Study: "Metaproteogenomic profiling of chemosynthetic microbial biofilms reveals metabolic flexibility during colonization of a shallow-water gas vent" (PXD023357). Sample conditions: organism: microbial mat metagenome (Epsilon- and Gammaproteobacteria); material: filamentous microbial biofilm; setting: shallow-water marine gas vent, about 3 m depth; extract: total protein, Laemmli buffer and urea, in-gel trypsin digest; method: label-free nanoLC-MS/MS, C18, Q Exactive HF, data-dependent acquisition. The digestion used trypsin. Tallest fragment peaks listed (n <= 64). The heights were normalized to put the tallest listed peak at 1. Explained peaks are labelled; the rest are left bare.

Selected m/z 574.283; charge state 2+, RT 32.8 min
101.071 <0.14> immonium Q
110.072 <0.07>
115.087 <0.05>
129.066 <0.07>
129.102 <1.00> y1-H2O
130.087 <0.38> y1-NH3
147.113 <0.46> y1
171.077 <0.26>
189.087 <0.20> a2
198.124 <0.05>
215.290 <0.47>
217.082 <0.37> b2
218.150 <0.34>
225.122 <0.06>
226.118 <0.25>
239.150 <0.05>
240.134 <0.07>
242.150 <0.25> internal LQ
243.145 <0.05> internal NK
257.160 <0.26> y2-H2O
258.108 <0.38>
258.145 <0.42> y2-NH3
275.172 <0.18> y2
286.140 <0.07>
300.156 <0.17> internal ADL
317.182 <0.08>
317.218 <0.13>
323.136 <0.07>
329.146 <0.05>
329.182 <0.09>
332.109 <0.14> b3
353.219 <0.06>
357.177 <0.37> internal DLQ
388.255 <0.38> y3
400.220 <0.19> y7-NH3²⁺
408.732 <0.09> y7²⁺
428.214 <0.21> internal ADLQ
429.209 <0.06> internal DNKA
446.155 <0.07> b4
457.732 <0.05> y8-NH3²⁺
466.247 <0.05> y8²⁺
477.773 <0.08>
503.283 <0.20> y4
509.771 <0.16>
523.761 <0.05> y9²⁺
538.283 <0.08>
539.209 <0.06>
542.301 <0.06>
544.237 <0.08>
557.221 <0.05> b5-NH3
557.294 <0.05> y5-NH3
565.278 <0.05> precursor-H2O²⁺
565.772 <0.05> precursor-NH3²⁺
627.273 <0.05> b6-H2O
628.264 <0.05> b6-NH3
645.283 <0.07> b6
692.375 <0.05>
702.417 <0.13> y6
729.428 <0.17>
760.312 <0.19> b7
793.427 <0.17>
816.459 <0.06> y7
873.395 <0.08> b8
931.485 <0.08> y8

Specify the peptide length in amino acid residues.
Number of residues: 10.

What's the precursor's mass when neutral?
First m/z − 1.00728, then × 2: 1146.551 Da.

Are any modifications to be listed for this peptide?
No, none.

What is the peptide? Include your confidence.
TDDNKADLQK
Confidence in the match: near certain
Next best: none

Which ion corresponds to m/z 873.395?
For m/z 873.395, the assignment is b8: the first 8 residues (TDDNKADL), charge 1+.

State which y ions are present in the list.
y1, y2, y3, y4, y6, y7, y8 and y9.